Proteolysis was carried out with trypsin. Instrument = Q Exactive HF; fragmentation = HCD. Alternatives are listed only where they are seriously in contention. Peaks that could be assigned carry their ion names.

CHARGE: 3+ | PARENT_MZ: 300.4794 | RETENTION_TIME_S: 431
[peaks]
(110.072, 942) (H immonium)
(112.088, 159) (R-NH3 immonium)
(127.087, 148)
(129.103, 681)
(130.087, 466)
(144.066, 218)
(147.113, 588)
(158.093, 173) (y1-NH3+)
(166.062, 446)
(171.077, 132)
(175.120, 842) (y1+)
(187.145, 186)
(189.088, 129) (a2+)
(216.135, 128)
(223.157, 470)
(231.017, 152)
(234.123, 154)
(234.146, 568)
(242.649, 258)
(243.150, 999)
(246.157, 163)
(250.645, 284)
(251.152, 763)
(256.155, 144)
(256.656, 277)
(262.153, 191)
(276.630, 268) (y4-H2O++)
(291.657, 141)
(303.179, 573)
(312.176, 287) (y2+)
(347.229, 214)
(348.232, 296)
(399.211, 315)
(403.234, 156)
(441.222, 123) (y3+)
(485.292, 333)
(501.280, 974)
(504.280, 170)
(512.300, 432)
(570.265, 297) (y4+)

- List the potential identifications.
  DTIEEHR (very likely, 95%)